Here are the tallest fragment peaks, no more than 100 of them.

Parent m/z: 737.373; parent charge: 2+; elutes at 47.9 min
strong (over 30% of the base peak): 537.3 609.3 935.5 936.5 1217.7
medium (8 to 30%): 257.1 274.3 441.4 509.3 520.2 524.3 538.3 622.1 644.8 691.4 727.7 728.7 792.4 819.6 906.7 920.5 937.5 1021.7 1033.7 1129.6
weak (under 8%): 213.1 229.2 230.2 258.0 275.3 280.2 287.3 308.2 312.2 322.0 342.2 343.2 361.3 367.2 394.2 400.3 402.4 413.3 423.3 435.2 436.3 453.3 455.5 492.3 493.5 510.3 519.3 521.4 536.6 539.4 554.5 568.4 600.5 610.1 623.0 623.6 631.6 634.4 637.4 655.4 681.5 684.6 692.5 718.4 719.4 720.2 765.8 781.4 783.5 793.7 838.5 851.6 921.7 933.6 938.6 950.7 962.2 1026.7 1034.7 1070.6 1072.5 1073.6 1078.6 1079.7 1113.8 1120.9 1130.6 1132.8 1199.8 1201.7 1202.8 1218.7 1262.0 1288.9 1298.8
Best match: [Carbamidomethyl]-GAAPVDSPVVYADR (0.70) / another sequence or form (0.30)
Peak labels:
ion	m/z
a3	229.2
b3	257.1
y3	361.3
b5	453.3
y4	524.3
b6	568.4
y11²⁺	609.3
b7-H2O	637.4
y12²⁺	644.8
b7	655.4
y7	819.6
b9	851.6
y8	906.7
b10	950.7
y9	1021.7
b11	1113.8
y11-H2O	1199.8
y11	1217.7
y11 isotope	1218.7
y12	1288.9

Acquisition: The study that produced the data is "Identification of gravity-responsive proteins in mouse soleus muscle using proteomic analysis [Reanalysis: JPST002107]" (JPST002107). Sample from Mus musculus. Sample details: strain: C57BL/6J; material: soleus muscle; treatment: spaceflight. Proteins were proteolysed with trypsin. Mass spectrometer: LTQ Orbitrap Elite. MS2 resolution: low (0.5 m/z tolerance).